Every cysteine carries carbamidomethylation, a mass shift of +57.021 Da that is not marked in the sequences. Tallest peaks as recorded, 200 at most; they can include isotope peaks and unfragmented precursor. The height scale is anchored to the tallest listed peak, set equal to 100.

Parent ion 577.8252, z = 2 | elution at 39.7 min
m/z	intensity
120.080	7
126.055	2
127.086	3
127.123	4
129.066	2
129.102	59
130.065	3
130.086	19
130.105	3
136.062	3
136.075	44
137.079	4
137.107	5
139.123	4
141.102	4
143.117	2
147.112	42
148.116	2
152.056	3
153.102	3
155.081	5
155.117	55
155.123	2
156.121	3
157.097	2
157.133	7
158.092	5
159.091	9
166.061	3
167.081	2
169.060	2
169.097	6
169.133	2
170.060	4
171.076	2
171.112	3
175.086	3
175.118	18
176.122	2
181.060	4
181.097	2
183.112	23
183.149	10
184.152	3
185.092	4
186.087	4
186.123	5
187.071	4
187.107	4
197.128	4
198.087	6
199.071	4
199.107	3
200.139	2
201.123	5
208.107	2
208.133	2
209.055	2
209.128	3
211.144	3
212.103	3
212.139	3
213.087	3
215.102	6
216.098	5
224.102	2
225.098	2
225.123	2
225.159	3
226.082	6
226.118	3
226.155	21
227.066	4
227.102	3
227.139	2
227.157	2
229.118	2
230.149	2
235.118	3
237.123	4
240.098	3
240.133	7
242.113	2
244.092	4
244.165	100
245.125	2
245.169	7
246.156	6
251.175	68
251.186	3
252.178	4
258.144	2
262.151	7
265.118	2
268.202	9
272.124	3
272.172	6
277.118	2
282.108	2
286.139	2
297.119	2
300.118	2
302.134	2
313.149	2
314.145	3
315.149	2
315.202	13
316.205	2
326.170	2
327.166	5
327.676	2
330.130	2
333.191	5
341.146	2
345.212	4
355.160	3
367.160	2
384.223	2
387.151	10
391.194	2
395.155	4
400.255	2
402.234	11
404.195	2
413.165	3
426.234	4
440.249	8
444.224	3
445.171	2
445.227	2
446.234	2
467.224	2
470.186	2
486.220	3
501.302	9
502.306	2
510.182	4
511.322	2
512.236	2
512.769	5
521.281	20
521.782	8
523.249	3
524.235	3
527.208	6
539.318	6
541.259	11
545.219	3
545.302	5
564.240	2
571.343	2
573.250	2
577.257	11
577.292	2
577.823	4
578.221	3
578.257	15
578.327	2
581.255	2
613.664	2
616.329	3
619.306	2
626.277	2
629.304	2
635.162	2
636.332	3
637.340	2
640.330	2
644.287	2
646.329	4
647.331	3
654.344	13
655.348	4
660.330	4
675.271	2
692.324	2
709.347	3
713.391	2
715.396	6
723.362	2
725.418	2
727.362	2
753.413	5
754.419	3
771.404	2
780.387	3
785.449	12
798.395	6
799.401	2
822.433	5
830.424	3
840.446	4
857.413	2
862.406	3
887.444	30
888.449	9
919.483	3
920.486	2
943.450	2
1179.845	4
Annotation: 129.102 is y1-18; 130.086 is y1-17; 130.105 is y1-18 13C; 147.112 is y1; 148.116 is y1 13C; 226.155 is y2-18; 227.139 is y2-17; 240.133 is internal VSA-18; 244.165 is y2; 245.169 is y2 13C; 251.175 is b2-17; 252.178 is b2-17 13C; 258.144 is internal VSA; 268.202 is b2; 272.124 is internal GDV; 302.134 is internal DVS; 315.202 is y3; 316.205 is y3 13C; 327.676 is b6^2+; 330.130 is internal DVD; 384.223 is y4-18; 387.151 is internal GDVD; 402.234 is y4; 440.249 is b4; 444.224 is y9^2+; 501.302 is y5; 502.306 is y5 13C; 511.322 is a5; 539.318 is b5; 577.823 is precursor^2+; 578.327 is precursor^2+ 13C; 616.329 is y6; 636.332 is b6-18; 637.340 is b6-18 13C; 654.344 is b6; 655.348 is b6 13C; 715.396 is y7; 725.418 is a7; 753.413 is b7; 754.419 is b7 13C; 822.433 is b8-18; 830.424 is y8; 840.446 is b8; 887.444 is y9; 888.449 is y9 13C
Peptide: (+26.02)-IKGDVDVSAPK (confidence 0.90)
PTMs: an acetaldehyde adduct on the N-terminus
Protein match: Neuroblast differentiation-associated protein AHNAK (AHNAK, Q09666)
Neutral mass: 1153.636 Da

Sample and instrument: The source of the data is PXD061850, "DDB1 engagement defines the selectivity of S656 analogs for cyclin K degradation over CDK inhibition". This one is from Homo sapiens. The study characterises S656, a molecular glue degrader that drives CRL4-dependent degradation of cyclin K, found in a phenotypic screen of primary acute myeloid leukemia specimens. Whole-proteome mass spectrometry compared OCI-AML5 cells treated for 5 hours with 8 µM S656 or DMSO vehicle in biological triplicate. The sample: strain: OCI-AML5; material: cells. Proteins were digested with trypsin. Instrument: Q Exactive HF; fragmentation: HCD.